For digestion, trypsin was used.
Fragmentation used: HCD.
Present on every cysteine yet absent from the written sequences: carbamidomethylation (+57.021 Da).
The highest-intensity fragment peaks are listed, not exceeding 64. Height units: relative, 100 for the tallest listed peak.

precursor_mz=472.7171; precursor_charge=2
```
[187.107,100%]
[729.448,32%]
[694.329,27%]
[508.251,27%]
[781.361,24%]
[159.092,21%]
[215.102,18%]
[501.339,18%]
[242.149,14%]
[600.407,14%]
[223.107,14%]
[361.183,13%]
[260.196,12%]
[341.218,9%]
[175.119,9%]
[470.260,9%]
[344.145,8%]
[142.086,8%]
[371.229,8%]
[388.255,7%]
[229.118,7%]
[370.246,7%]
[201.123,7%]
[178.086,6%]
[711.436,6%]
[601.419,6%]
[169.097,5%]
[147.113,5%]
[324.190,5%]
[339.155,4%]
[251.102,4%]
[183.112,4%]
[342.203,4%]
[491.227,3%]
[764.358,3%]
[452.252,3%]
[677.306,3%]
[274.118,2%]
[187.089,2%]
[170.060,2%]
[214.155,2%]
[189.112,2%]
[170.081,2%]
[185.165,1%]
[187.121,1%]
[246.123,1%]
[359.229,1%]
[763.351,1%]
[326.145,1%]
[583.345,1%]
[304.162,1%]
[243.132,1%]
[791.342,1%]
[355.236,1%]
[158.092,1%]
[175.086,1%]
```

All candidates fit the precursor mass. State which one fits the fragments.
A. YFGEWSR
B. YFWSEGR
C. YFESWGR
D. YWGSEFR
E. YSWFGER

Candidate E: YSWFGER. Matched b and y ions stand at 2 for A, 3 for B, 2 for C, 2 for D and 7 for E.

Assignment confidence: 99%
Explained peaks:
  158.092 y1-NH3
  159.092 W immonium
  175.119 y1
  223.107 a2
  251.102 b2
  304.162 y2
  339.155 y5-NH3²⁺
  361.183 y3
  491.227 y4-NH3
  508.251 y4
  677.306 y5-NH3
  694.329 y5
  763.351 y6-H2O
  781.361 y6
Probable second peptide in the scan: DVEVLQIK, 2+, precursor 472.28. Ions: y1 147.113, b2 215.102, y2 260.196, b3 344.145, y3 388.255, y4 501.339, y5 600.407, y6 729.448